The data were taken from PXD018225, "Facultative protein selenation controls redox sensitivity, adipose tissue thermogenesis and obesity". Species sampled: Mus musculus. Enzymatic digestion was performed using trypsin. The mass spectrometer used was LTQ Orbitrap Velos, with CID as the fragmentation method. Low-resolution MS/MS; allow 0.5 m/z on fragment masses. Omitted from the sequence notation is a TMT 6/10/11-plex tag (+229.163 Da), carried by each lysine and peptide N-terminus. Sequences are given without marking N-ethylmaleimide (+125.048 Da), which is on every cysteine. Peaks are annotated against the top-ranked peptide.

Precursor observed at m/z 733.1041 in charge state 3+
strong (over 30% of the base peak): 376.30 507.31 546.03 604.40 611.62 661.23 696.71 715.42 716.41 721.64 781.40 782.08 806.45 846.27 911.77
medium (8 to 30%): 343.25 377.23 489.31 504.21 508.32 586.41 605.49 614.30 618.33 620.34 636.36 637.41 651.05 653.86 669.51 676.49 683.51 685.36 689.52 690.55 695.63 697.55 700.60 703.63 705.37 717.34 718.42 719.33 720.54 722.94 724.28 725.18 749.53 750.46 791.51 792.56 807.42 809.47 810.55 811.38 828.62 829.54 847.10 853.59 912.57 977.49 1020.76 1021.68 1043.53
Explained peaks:
- 376.30: y(1)
- 507.31: y(2)
- 636.36: y(3)
- 749.53: y(4)
- 806.45: y(5)
- 343.25: b(1)
- 809.47: b(6)
- 546.03: b(9)^2
- 611.62: b(10)^2
- 661.23: b(11)^2
- 696.71: b(12)^2
- 781.40: b(14)^2
- 846.27: b(15)^2
- 911.77: b(16)^2
- 618.33: y(3)-H2O
- 791.51: b(6)-H2O
- 377.23: y(1) M+1
- 508.32: y(2) M+1
- 637.41: y(3) M+1
- 750.46: y(4) M+1
- 807.42: y(5) M+1
Matches: {"LPIGAQPLAMVAGLEMK": "90%"}
Modifications: only the fixed ones
Molecular formula: C94[13C]8H175N21[15N]2O25S2
Precursor error: +5.7 ppm
Explained intensity: 45%
Cleavages seen: 10 of 16
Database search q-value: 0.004
Organism: Mus musculus